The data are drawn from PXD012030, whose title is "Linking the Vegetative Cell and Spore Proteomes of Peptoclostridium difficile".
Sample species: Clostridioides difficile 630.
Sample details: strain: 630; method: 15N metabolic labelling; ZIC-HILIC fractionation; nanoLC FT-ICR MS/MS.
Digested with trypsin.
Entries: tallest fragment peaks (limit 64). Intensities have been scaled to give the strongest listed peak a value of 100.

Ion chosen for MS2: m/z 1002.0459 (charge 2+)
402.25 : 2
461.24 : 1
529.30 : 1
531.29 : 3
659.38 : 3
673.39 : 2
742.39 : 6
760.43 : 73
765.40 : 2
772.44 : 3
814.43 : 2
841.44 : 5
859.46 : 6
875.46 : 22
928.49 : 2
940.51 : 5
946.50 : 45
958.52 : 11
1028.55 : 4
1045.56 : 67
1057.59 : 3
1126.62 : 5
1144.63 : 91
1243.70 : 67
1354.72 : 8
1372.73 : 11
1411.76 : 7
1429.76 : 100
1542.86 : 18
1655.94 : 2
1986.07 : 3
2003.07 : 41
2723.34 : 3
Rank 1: FAELLGEVVVADTKENLR (0.99)
Calculated monoisotopic mass: 2002.0735 Da
Share of listed intensity explained: 93%
Precursor neutral mass: 2002.077 Da
Fragment assignments:
402.25 : 2 y3
461.24 : 1 b4
529.30 : 1 n/a
531.29 : 3 y4
659.38 : 3 y5
673.39 : 2 n/a
742.39 : 6 n/a
760.43 : 73 y6
765.40 : 2 n/a
772.44 : 3 n/a
814.43 : 2 n/a
841.44 : 5 b8-H2O
859.46 : 6 b8
875.46 : 22 y7
928.49 : 2 y8-H2O
940.51 : 5 b9-H2O
946.50 : 45 y8
958.52 : 11 b9
1028.55 : 4 n/a
1045.56 : 67 y9
1057.59 : 3 b10
1126.62 : 5 y10-H2O
1144.63 : 91 y10
1243.70 : 67 y11
1354.72 : 8 y12-H2O
1372.73 : 11 y12
1411.76 : 7 y13-H2O
1429.76 : 100 y13
1542.86 : 18 n/a
1655.94 : 2 y15
1986.07 : 3 n/a
2003.07 : 41 precursor
2723.34 : 3 n/a